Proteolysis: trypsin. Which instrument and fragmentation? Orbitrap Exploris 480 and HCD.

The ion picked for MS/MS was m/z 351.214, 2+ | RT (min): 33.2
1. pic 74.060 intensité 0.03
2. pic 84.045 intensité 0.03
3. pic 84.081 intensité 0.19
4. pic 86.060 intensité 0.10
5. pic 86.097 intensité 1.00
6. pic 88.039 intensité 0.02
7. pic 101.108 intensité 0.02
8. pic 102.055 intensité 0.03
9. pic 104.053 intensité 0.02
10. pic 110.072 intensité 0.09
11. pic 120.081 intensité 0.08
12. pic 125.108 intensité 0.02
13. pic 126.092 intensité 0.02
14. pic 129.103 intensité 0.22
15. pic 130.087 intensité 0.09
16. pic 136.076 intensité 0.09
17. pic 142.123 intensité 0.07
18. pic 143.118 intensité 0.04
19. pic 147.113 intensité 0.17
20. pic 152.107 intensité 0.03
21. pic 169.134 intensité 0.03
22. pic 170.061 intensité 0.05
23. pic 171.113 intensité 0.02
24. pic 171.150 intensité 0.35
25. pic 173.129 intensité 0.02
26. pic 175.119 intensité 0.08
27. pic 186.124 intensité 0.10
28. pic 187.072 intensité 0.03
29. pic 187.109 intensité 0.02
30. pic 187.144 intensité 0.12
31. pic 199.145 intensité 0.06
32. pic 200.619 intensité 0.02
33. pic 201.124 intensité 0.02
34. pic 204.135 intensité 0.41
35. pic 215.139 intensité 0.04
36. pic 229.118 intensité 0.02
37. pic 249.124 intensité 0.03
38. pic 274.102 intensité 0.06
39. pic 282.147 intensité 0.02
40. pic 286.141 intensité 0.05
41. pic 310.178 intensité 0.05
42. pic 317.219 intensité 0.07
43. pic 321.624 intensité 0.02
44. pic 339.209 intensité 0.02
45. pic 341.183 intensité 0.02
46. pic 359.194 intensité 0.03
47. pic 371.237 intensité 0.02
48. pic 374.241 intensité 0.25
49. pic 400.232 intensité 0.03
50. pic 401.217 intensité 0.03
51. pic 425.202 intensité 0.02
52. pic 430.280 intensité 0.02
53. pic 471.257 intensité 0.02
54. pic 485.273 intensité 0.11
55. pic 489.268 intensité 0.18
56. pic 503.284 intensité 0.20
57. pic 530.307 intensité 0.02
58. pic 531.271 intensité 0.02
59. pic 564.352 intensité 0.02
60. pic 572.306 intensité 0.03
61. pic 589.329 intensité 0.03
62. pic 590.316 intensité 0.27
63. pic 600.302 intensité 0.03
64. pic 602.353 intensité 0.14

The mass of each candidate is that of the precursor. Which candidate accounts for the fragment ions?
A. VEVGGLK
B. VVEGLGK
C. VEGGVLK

Chosen: B (VVEGLGK).

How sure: confident, 99%
Annotated peaks: 84.045 = imm E-H2O | 84.081 = imm K-NH3 | 86.097 = imm L/I | 101.108 = imm K | 102.055 = imm E | 129.103 = y_1-H2O | 130.087 = y_1-NH3 | 143.118 = GL-CO internal | 147.113 = y_1 | 171.113 = GL internal | 171.150 = a_2 | 186.124 = y_2-H2O | 187.072 = EG internal | 187.109 = y_2-NH3 | 199.145 = b_2 | 201.124 = VE-CO internal | 204.135 = y_2 | 229.118 = VE internal | 286.141 = VEG internal | 310.178 = b_3-H2O | 317.219 = y_3 | 374.241 = y_4 | 485.273 = y_5-H2O | 503.284 = y_5 | 602.353 = y_6